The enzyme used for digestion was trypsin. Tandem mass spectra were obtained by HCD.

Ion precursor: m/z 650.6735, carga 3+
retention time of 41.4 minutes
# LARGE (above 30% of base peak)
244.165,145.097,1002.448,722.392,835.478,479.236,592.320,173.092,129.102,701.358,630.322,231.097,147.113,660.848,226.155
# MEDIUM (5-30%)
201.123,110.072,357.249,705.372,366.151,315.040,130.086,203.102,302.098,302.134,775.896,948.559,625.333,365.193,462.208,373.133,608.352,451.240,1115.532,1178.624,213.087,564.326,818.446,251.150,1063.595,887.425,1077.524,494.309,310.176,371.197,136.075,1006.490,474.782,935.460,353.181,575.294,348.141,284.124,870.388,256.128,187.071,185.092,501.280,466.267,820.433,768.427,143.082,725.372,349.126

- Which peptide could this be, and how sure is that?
  (ac)-GKTATEAADDIINNHLPK
How sure: 90%

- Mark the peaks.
  y1+: 147.113
y2+: 244.165
y3+: 357.249
y4+: 494.309
y5+: 608.352
y6+: 722.392
y7+: 835.478
y8+: 948.559
y8++: 474.782
y9+: 1063.595
y10+: 1178.624
y11++: 625.333
y12++: 660.848
y13++: 725.372
y14++: 775.896
b6+: 630.322
b7+: 701.358
b9+: 887.425
b10+: 1002.448
b11+: 1115.532
y1-H2O+: 129.102
y1-NH3+: 130.086
y2-H2O+: 226.155
y6-NH3+: 705.372
y6-NH3++: 353.181
y7-NH3+: 818.446
y8-NH3++: 466.267
b9-NH3+: 870.388
AA internal: 143.082
TA-CO internal: 145.097
TA internal: 173.092
AD internal: 187.071
TE-CO internal: 203.102
TE-H2O internal: 213.087
TE internal: 231.097
HL internal: 251.150
ATE-H2O internal: 284.124
ADD internal: 302.098
ATE internal: 302.134
NHL internal: 365.193
NNH internal: 366.151
INNH internal: 479.236
immonium H: 110.072